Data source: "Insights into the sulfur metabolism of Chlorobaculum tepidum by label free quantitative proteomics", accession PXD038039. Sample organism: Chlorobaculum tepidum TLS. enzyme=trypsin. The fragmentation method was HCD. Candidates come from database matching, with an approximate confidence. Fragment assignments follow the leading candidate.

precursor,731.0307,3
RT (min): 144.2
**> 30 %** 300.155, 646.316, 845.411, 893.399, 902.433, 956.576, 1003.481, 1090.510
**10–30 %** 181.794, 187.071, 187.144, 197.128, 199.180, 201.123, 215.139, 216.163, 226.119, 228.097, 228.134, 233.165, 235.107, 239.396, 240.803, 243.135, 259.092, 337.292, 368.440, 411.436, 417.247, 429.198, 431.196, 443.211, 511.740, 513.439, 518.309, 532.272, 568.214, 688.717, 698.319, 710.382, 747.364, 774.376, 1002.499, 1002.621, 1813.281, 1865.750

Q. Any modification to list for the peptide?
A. No.

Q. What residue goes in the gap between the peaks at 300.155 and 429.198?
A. The distance between the peaks is 129.043, which fits the residue mass of glutamate (E), 129.043.

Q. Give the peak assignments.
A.
417.247,y3
532.272,y4
646.316,y5
774.376,y6
845.411,y7
902.433,y8
1003.481,y9
1090.510,y10
300.155,b3
429.198,b4
443.211,y8-17(2+)
187.071,internal-GE
201.123,internal-IS
215.139,internal-EI-28
243.135,internal-EI
259.092,internal-EE

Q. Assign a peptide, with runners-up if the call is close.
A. VAEEIIFGEISTGAQNDLER (99%)